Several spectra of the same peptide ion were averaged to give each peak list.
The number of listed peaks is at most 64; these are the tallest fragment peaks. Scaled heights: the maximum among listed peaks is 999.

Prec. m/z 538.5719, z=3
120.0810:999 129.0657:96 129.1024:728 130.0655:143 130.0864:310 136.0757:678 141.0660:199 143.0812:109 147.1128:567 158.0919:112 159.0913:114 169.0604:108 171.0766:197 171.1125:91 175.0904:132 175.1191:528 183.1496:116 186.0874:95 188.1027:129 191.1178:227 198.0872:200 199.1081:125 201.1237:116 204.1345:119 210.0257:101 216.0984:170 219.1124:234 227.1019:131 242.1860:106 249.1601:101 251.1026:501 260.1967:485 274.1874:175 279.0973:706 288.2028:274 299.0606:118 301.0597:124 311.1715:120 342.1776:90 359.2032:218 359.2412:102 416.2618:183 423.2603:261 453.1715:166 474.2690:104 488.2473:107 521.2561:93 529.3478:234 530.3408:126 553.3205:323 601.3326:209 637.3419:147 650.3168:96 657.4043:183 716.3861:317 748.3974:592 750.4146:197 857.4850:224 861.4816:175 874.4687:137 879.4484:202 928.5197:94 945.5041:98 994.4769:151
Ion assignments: imm(Y) = 136.0757, a2 = 158.0919, b2-NH3 = 169.0604, y1 = 175.1191, b2 = 186.0874, y2 = 288.2028, y3 = 416.2618, y4 = 553.3205, y5 = 716.3861, y6 = 879.4484, y7 = 994.4769
Peptide: ANT[+27.9949]SSMDYYHQLR [35%]; ANTS[+27.9949]SMDYYHQLR [25%]; ANTSS[+27.9949]MDYYHQLR [25%]; [+27.9949]-ANTSSMDYYHQLR [10%]
Same sequence; the site is what is uncertain.

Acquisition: The sample was sourced from Escherichia coli. Tandem mass spectra were obtained by HCD.